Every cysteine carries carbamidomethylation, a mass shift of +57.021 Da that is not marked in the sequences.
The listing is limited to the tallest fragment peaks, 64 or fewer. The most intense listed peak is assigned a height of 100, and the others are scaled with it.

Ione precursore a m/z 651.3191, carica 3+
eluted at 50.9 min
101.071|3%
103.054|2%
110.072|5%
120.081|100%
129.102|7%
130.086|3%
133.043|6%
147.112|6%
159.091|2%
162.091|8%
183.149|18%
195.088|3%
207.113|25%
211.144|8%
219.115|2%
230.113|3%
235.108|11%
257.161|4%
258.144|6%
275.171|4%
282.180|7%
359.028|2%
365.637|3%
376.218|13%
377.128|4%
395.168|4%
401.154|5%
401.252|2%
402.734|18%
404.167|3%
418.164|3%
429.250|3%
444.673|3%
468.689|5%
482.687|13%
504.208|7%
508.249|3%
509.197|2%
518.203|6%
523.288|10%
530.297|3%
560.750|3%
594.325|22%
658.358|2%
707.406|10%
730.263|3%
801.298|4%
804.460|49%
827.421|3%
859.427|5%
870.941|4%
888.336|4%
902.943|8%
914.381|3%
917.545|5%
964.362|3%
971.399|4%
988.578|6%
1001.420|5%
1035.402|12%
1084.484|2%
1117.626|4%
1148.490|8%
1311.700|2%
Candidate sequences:
1. FSCM[Oxidation]VGHEALPLAFTQK (prob. 99%)
Chemical formula: C87H134N22O25S2
Calculated monoisotopic mass: 1950.9332 Da
Error: +1.2 ppm
Backbone bonds with an ion: 13 of 16
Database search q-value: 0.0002
Peak annotations:
101.071|3% (imm. Q)
103.054|2% (n/a)
110.072|5% (imm. H)
120.081|100% (imm. F)
129.102|7% (y1-H2O)
130.086|3% (y1-NH3)
133.043|6% (imm. C(cam))
147.112|6% (y1)
159.091|2% (n/a)
162.091|8% (n/a)
183.149|18% (LP-CO internal)
195.088|3% (GH internal)
207.113|25% (a2)
211.144|8% (LP internal)
219.115|2% (AF internal)
230.113|3% (TQ internal)
235.108|11% (b2)
257.161|4% (y2-H2O)
258.144|6% (y2-NH3)
275.171|4% (y2)
282.180|7% (ALP internal)
359.028|2% (n/a)
365.637|3% (n/a)
376.218|13% (y3)
377.128|4% (b3-H2O)
395.168|4% (GHEA internal)
401.154|5% (n/a)
401.252|2% (n/a)
402.734|18% (y7²⁺)
404.167|3% (n/a)
418.164|3% (b7²⁺)
429.250|3% (PLAF internal)
444.673|3% (n/a)
468.689|5% (n/a)
482.687|13% (b8²⁺)
504.208|7% (n/a)
508.249|3% (n/a)
509.197|2% (b9-H2O²⁺)
518.203|6% (b9²⁺)
523.288|10% (y4)
530.297|3% (PLAFT internal)
560.750|3% (n/a)
594.325|22% (y5)
658.358|2% (PLAFTQ internal)
707.406|10% (y6)
730.263|3% (n/a)
801.298|4% (n/a)
804.460|49% (y7)
827.421|3% (y15-CH4SO²⁺)
859.427|5% (y15²⁺)
870.941|4% (y16-CH4SO²⁺)
888.336|4% (n/a)
902.943|8% (y16²⁺)
914.381|3% (n/a)
917.545|5% (y8)
964.362|3% (b8)
971.399|4% (b9-CH4SO)
988.578|6% (y9)
1001.420|5% (n/a)
1035.402|12% (b9)
1084.484|2% (b10-CH4SO)
1117.626|4% (y10)
1148.490|8% (b10)
1311.700|2% (y12)

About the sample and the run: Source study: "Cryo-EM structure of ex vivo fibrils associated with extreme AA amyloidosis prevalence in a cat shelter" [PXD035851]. The biological source of the sample is Felis catus. Experimental condition: strain: domestic short hair; material: kidney; health: AA amyloidosis with renal failure; setting: animal shelter. The peptides result from digestion with trypsin. MS2 spectra: HCD, acquired on Q Exactive.